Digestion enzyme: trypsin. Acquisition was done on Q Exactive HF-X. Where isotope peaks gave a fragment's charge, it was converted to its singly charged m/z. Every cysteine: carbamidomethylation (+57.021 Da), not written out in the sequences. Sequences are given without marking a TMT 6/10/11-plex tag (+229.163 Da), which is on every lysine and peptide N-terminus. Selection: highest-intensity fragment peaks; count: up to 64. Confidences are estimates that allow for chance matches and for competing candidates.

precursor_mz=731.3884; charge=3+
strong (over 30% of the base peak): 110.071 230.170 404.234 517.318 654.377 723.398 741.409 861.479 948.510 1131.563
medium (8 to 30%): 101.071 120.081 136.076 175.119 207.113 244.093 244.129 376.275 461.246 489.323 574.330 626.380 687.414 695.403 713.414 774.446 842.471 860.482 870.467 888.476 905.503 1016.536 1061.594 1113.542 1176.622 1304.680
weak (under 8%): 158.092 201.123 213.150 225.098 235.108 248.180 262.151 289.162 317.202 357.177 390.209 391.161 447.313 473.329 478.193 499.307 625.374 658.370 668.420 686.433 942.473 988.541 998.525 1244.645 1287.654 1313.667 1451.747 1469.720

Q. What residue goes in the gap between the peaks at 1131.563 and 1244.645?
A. The match is leucine or isoleucine (L/I): gap 113.082, residue mass 113.084.

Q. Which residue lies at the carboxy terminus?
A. It is arginine (R).

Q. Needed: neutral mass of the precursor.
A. 2191.143 Da [(m/z − 1.00728) × 3].

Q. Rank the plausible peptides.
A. SSIHSFQDLSSSILAQSR
Reliability: 99%
Not ruled out: none in contention

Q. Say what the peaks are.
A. y1 = 175.119, y2 = 262.151, y3 = 390.209, y4 = 461.246, y5 = 574.330, y6 = 687.414, y7 = 774.446, y8 = 861.479, y9 = 948.510, y10 = 1061.594, y11 = 1176.622, y12 = 1304.680, y13 = 1451.747, b1 = 317.202, b2 = 404.234, b3 = 517.318, b4 = 654.377, b5 = 741.409, b6 = 888.476, b7 = 1016.536, b8 = 1131.563, b9 = 1244.645, y1-NH3 = 158.092, y12-NH3 = 1287.654, b3-H2O = 499.307, b5-H2O = 723.398, b6-H2O = 870.467, b7-H2O = 998.525, b8-H2O = 1113.542, b10-H2O = 1313.667, a3 = 489.323, a4 = 626.380, a5 = 713.414, a6 = 860.482, a7 = 988.541, int. SI = 201.123, int. SF-CO = 207.113, int. HS = 225.098, int. SF = 235.108, int. QD = 244.093, int. QDL = 357.177, int. FQD = 391.161, int. SFQD = 478.193, Imm-Q = 101.071, Imm-H = 110.071, Imm-F = 120.081, tag ion = 230.170